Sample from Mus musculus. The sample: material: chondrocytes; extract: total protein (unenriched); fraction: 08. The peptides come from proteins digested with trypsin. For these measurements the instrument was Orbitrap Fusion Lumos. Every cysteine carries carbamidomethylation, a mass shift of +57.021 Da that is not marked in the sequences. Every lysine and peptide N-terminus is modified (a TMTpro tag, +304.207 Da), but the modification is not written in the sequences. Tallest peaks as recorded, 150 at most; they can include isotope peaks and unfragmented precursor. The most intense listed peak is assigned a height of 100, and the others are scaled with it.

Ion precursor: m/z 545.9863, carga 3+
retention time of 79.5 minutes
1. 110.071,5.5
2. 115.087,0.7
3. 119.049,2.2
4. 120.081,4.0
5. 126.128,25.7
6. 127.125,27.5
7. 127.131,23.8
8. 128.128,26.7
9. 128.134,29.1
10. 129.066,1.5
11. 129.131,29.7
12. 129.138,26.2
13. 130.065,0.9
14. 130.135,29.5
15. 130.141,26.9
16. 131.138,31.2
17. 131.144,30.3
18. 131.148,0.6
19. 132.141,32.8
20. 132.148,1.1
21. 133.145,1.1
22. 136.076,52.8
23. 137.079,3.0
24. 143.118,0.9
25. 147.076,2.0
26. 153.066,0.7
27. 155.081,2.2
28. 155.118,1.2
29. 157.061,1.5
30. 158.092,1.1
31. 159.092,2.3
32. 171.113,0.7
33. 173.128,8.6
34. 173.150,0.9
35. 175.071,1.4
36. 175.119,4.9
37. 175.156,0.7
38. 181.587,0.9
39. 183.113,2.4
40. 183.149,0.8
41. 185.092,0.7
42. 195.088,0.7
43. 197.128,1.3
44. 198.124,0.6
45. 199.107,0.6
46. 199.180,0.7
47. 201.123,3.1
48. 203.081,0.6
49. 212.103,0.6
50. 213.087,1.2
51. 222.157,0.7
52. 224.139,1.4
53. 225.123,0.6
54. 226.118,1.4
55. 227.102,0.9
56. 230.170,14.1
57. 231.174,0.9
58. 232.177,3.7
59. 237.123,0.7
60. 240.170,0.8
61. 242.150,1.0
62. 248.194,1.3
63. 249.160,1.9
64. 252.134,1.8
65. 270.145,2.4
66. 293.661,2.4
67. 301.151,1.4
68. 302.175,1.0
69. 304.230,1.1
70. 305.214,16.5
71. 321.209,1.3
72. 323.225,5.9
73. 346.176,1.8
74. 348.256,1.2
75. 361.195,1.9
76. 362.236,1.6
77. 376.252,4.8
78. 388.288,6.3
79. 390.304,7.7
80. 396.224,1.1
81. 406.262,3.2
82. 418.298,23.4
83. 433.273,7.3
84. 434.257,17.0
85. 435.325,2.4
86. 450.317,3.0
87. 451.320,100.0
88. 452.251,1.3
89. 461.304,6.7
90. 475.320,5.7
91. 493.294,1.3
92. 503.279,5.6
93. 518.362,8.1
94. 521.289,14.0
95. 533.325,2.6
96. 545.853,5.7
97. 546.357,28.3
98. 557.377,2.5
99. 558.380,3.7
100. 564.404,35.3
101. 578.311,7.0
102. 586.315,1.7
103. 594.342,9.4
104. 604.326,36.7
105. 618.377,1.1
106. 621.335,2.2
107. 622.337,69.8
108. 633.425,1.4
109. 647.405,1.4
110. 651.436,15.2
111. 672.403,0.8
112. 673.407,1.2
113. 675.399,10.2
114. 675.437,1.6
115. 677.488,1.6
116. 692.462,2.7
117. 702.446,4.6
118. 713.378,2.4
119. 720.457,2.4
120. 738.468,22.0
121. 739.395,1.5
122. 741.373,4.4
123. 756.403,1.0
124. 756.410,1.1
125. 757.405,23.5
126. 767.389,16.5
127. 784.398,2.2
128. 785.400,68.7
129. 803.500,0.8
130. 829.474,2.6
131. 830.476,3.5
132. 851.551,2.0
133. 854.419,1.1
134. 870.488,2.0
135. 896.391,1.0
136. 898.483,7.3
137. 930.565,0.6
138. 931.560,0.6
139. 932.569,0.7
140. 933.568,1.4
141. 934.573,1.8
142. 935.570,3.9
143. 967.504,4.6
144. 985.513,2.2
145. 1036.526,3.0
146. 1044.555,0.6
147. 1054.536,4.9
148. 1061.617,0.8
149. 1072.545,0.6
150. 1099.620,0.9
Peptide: ESTYLSSLK (prob. 99%)
Modifications: only the fixed ones | Monoisotopic mass: 1634.9376 Da | Mass error: -0.3 ppm | Bond coverage: 8 of 8 | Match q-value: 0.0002 | Protein: NGFI-A-binding protein 2 (Nab2, Q61127) | Location: 353-361
Peak assignments: reporter = 126.128, reporter = 127.125, reporter = 127.131, reporter = 128.128, reporter = 128.134, reporter = 129.131, reporter = 129.138, reporter = 130.135, reporter = 130.141, reporter = 131.138, reporter = 131.144, reporter = 131.148, reporter = 132.141, reporter = 132.148, reporter = 133.145, immonium Y = 136.076, immonium Y 13C = 137.079, SS-CO internal = 147.076, SS-H2O internal = 157.061, LS-CO internal = 173.128, SS internal = 175.071, LS-H2O internal = 183.113, LS internal = 201.123, tag ion = 305.214, a1 = 406.262, b1 = 434.257, y1 = 451.320, a2 = 493.294, b2-H2O = 503.279, b2 = 521.289, y2 = 564.404, a3 = 594.342, b3-H2O = 604.326, b3 = 622.337, y3-H2O = 633.425, y3 = 651.436, y4-H2O = 720.457, y4 = 738.468, a4 = 757.405, b4-H2O = 767.389, b4 = 785.400, y5 = 851.551, a5 = 870.488, b5 = 898.483, b6-H2O = 967.504, b6 = 985.513, a7 = 1044.555, b7-H2O = 1054.536, b7 = 1072.545
Further peaks fit a co-eluting peptide: AVAEPGIQLK [z=3] - b2 = 475.320, b3 = 546.357, b4 = 675.399, y3 = 692.462, b6 = 829.474